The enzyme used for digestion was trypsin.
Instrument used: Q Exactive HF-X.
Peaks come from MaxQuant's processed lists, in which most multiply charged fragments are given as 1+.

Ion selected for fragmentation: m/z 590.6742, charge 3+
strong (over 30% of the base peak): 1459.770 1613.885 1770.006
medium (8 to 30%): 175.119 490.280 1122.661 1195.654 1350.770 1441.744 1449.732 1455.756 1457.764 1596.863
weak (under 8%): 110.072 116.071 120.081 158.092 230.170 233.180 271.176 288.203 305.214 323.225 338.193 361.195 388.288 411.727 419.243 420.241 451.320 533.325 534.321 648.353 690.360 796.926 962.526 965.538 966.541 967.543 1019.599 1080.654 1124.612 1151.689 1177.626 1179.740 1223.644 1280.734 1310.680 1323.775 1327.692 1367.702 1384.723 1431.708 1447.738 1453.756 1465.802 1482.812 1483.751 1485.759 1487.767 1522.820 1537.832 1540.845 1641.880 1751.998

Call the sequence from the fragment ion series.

Neutral mass 1769.001 Da (precursor m/z 590.6742, 3+).

y ladder from the C-terminus, baseline water + proton = 19.018:
y1 175.119: +156.101 = R
y2 288.203: +113.084 = L/I
y3 419.243: +131.040 = M
y4 490.280: +71.037 = A
y6 690.360: +200.080 = a gap, perhaps A + E
y7 1122.661: +432.301 = K(+304.21)
y9 1350.770: +228.109 = a gap, perhaps D + L/I, or E + V, or M + P
Gap from the last y ion to MH+: 419.24 = D with the terminal +304.21

b series, N-terminal end first, starting from the mass of a proton (1.007):
b1 420.241: +419.234 = D with the terminal +304.21
b2 533.325: +113.084 = L/I
b3 648.353: +115.028 = D
b4 1080.654: +432.301 = K(+304.21)
b5 1151.689: +71.035 = A
b6 1280.734: +129.045 = E
b8 1482.812: +202.078 = a gap, perhaps A + M, or D + S, or T + T
From the end of the b ladder to the whole peptide (MH+, less water): 269.19 = a gap, perhaps L/I + R

The peptide matched here is [TMTpro]-DLDK[TMTpro]AEAMIR; its mass is calculated as 1769.000 Da. The ladders do not distinguish L from I.

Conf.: 0.99
Ions assigned:
158.092 y1-NH3
175.119 y1
271.176 y2-NH3
288.203 y2
305.214 cleaved tag
419.243 y3
420.241 b1
490.280 y4
533.325 b2
648.353 b3
690.360 y6
1080.654 b4
1122.661 y7
1151.689 b5
1280.734 b6
1350.770 y9
1482.812 b8
1770.006 parent